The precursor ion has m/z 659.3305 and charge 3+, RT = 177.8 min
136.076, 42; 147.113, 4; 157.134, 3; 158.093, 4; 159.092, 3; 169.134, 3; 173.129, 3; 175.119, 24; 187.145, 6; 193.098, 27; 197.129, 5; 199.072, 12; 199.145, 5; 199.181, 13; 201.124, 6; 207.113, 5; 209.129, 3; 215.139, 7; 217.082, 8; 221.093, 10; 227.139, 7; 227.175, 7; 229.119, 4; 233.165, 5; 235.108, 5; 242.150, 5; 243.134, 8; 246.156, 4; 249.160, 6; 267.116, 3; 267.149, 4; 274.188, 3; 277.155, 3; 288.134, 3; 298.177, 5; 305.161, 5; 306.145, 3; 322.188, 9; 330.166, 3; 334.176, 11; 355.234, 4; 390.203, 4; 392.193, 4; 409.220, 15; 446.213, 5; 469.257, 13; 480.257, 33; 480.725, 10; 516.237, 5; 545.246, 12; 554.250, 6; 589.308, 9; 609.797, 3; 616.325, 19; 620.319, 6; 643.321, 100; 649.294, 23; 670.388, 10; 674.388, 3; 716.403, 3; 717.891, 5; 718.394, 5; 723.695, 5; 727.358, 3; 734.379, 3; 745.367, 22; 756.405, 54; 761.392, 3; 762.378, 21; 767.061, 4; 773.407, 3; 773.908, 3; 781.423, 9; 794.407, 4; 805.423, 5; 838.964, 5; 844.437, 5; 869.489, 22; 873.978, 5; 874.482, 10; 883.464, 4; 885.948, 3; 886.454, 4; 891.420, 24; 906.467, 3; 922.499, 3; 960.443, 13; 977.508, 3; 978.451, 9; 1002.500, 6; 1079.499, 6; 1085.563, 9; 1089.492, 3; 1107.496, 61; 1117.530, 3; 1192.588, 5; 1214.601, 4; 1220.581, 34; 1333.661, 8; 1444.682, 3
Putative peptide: [+42.0106]-ARESYIESELIYAYAR (30%)
Neutral mass: 1974.970 Da
Labelled peaks: 136.08: immonium Y | 158.09: y1-17 | 175.12: y1 | 199.07: internal-ES-18 | 199.18: internal-LI-28 | 215.14: internal-IE-28 | 217.08: internal-ES | 227.18: internal-LI | 235.11: b4-17^2+ | 243.13: internal-IE | 246.16: y2 | 249.16: internal-YI-28 | 277.16: internal-YI | 306.15: internal-AYA | 330.17: internal-IES | 392.19: y3-17 | 409.22: y3 | 446.21: b7^2+ | 480.26: y4 | 480.73: b8-18^2+ | 545.25: b9-18^2+ | 554.25: b9^2+ | 643.32: y5 | 649.29: b5 | 734.38: a6 | 756.41: y6 | 762.38: b6 | 869.49: y7 | 891.42: b7 | 960.44: b8-18 | 978.45: b8 | 1079.50: a9 | 1085.56: y9 | 1089.49: b9-18 | 1107.50: b9 | 1192.59: a10 | 1214.60: y10 | 1220.58: b10 | 1333.66: b11

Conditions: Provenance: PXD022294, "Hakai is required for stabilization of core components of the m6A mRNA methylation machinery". Taxon: Drosophila melanogaster. Experimental condition: strain: S2R+; material: cells; genotype: control knockdown (lacZ dsRNA). The digestion used trypsin. Acquired on Q Exactive Plus with HCD.